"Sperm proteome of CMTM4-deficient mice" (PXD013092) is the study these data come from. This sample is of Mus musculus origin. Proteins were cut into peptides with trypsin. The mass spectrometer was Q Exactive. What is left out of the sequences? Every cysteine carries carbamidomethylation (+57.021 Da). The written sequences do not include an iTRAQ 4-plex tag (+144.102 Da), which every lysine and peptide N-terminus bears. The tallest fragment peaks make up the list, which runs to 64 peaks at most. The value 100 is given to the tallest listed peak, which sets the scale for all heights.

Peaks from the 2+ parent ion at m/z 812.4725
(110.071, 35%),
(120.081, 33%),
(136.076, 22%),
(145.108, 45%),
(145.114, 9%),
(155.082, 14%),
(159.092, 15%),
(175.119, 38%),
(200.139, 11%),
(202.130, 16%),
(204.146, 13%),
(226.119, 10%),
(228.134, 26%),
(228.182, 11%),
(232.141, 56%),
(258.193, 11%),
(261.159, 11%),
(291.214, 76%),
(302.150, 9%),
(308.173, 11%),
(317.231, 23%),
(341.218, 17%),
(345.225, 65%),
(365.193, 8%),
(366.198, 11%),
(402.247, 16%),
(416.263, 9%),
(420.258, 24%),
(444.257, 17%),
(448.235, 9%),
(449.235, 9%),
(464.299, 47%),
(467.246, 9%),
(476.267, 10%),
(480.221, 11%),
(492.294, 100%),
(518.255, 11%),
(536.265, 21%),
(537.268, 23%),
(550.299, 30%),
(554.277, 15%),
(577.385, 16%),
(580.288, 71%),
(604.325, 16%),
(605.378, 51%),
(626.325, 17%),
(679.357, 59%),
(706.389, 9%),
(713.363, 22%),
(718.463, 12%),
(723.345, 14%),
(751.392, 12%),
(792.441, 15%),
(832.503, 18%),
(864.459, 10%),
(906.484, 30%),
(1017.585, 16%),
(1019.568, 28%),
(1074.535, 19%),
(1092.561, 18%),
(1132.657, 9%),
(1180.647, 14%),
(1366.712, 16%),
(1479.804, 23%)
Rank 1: SIFLLNIVCEK (99%)
Modifications: only the fixed ones
Formula: C69[13C]6H126N16[15N]2O19S
Error: -0.3 ppm
Cleavages seen: 10 of 10
Precursor neutral mass: 1622.930 Da
Order taken from the database: none
Assignments: 120.081 imm(F), 145.108 cleaved tag, 200.139 int. LN-28, 204.146 a1, 228.134 int. LN, 232.141 b1, 261.159 int. IF, 291.214 y1, 317.231 a2, 341.218 int. LLN, 345.225 b2, 402.247 y2-18, 420.258 y2, 464.299 a3, 492.294 b3, 577.385 a4, 580.288 y3, 605.378 b4, 679.357 y4, 718.463 b5, 792.441 y5, 832.503 b6, 906.484 y6, 1019.568 y7, 1132.657 y8